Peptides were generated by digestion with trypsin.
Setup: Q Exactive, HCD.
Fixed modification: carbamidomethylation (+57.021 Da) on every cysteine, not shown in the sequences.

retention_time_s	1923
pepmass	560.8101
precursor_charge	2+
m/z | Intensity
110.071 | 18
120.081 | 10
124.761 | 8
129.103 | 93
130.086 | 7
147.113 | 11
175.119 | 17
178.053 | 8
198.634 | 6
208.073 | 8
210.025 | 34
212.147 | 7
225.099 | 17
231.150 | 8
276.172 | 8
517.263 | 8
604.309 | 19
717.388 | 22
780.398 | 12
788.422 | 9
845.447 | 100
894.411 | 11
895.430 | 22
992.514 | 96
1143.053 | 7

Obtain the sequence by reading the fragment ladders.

Precursor: m/z 560.8101; charge: 2+; neutral mass: 1119.606 Da.

The y-ion series, read from the C-terminus, with a start of 19.018 (water plus a proton):
y1 175.119: +156.101 = R
y(n) 604.309: +429.190 = an unread stretch
y(n) 717.388: +113.079 = L/I
y(n) 788.422: +71.034 = A
y(n) 845.447: +57.025 = G
y(n) 992.514: +147.067 = F
The whole peptide (MH+) lies 128.10 above the last y ion, matching K

Reading, N- to C-terminus: KFGAL<gap 429.190>R (unresolved stretches are given as masses). L stands for leucine or isoleucine, which have the same mass.

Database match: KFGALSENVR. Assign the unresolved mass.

429.190 = SENV (calculated 429.186)
The peptide's calculated mass is 1119.604 Da.

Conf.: confident
Fragment annotation:
175.119 y1
604.309 y5
717.388 y6
788.422 y7
845.447 y8
992.514 y9
276.172 b2
120.081 F immonium